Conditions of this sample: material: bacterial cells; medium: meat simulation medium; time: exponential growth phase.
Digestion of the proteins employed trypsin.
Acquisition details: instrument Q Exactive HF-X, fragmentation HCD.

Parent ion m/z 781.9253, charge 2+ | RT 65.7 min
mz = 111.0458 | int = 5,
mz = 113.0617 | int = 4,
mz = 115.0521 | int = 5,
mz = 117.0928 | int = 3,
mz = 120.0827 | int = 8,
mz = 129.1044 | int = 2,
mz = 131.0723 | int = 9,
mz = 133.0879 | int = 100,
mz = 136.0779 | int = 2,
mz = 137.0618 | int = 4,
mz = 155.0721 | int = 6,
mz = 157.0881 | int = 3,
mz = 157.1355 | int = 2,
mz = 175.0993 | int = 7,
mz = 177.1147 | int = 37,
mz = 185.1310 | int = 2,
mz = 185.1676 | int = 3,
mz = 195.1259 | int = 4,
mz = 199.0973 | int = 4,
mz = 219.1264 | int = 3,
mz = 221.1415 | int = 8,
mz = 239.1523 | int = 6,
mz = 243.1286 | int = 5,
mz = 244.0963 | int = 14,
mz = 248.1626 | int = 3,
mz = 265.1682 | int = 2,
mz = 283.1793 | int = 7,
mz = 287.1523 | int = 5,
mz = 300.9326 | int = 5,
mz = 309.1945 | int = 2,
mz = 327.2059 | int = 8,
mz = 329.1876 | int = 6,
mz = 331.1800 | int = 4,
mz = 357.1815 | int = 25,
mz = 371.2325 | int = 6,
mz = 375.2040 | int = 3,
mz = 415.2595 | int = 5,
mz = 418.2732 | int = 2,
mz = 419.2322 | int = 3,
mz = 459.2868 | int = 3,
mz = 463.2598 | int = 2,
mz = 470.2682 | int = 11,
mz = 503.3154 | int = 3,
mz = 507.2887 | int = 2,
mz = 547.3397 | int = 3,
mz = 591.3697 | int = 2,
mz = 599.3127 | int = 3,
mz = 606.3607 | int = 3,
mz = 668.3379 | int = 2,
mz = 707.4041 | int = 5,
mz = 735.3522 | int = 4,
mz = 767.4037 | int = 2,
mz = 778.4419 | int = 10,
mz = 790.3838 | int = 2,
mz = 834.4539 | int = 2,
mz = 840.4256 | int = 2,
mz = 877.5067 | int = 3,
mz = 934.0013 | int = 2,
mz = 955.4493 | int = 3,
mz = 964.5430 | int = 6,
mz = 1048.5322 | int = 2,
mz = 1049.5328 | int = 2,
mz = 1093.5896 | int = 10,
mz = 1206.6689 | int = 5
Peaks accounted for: 248.1626: y2, 418.2732: y4, 606.3607: y6, 707.4041: y7, 778.4419: y8, 877.5067: y9, 964.5430: y10, 1093.5896: y11, 1206.6689: y12, 115.0521: b1, 244.0963: b2, 357.1815: b3, 470.2682: b4, 599.3127: b5, 129.1044: y1-H2O, 668.3379: b6-H2O, 767.4037: b7-H2O, 329.1876: a3
Sequences that fit:
1. [Carbamyl]-AELIESVATSTGLTK - fairly confident
Modified residues: carbamylation on the N-terminus
Mass error: +10.3 ppm
Explained intensity: 27%
Bond coverage: 11 of 14
Measured neutral mass: 1561.836 Da
Residues whose order the peaks leave open: S10-T11, G12-L13, T14-K15